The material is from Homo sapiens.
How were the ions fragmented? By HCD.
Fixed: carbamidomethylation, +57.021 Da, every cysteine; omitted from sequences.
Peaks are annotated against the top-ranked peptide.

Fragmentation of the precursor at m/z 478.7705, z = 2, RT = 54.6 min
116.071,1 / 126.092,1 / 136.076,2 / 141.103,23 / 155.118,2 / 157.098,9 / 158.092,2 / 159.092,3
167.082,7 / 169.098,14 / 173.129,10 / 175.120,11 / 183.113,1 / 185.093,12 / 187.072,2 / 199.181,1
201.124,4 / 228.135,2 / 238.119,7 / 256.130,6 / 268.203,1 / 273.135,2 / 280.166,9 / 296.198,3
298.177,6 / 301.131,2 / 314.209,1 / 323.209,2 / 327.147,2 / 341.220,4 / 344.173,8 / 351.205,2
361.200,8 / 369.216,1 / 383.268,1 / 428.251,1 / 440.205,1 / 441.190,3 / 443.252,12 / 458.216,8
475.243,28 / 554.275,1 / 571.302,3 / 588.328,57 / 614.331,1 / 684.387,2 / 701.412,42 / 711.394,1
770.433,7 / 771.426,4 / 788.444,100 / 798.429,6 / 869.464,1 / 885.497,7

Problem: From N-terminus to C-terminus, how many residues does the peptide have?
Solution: It has 8 residues.

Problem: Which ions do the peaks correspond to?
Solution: y6 at 788.444 | y4 at 588.328 | y5 at 701.412 | y3 at 475.243 | a2 at 141.103 | b2 at 169.098 | int. PS at 185.093 | y7^2 at 443.252 | y1 at 175.120 | int. SL-28 at 173.129 | int. PS-28 at 157.098 | int. PSL-18 at 280.166 | y3-17 at 458.216 | y2 at 361.200 | y2-17 at 344.173 | int. PS-18 at 167.082 | b3-18 at 238.119 | y7 at 885.497 | y6-18 at 770.433 | b3 at 256.130 | int. PSL at 298.177 | a4 at 341.220 | int. SL at 201.124 | y4-17 at 571.302 | int. SLL-18 at 296.198 | imm. W at 159.092 | int. NW-28 at 273.135 | y1-17 at 158.092 | int. NW at 301.131 | a3 at 228.135 | y5^2 at 351.205 | y5-17 at 684.387 | b4 at 369.216 | int. SLLN at 428.251 | int. SL-18 at 183.113 | int. SLL at 314.209

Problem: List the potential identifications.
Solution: APSLLNWR
Match confidence: near certain